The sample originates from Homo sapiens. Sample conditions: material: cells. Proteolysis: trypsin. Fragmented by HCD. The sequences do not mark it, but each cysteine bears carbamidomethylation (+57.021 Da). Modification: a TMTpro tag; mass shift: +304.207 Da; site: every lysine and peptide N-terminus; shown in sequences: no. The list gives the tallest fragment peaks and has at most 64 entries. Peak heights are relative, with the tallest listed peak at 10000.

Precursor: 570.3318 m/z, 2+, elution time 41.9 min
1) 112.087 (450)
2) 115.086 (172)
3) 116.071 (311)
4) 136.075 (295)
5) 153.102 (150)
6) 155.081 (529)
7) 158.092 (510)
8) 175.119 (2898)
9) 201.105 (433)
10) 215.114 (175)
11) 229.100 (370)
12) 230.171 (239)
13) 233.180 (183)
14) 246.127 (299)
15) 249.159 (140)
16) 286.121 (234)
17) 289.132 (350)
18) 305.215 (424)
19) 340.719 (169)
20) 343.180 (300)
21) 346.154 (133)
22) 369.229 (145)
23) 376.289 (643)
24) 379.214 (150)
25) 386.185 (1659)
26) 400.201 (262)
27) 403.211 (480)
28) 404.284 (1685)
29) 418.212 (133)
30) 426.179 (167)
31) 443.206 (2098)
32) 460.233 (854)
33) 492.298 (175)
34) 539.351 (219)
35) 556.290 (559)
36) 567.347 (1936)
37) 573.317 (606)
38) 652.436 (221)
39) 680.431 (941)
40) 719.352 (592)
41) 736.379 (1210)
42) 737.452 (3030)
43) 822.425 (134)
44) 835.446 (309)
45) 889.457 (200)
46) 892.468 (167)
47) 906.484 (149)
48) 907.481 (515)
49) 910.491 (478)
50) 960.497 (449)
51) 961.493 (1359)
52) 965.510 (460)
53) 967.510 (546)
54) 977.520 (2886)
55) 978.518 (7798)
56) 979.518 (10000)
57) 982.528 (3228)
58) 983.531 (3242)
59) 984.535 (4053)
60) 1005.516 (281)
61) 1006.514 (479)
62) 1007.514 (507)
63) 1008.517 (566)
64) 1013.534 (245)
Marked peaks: 175.119 y_1 +R, 403.211 y_3 +PM, 460.233 y_4 +G, 573.317 y_5 +L, 736.379 y_6 +Y, 404.284 b_1 +V, 567.347 b_2 +Y, 680.431 b_3 +L, 737.452 b_4 +G, 158.092 y_1-NH3, 289.132 y_2-NH3, 386.185 y_3-NH3, 443.206 y_4-NH3, 556.290 y_5-NH3, 719.352 y_6-NH3, 376.289 a_1, 539.351 a_2, 652.436 a_3, 286.121 int(GPM), 112.087 immonium R-NH3, 136.075 immonium Y, 305.215 whole tag
Leading candidate: VYLGPMR (99%)
Mods: only the fixed ones; Elemental formula: C46[13C]7H87N11[15N]2O12S; Monoisotopic mass: 1138.6493 Da; Intensity explained: 34%; Protein match: Inter-alpha-trypsin inhibitor heavy chain H4 (ITIH4, Q3T052); Protein positions: 619-625; Protein's organism: Bos taurus; Measured neutral mass: 1138.649 Da; Order taken from the database: P5-M6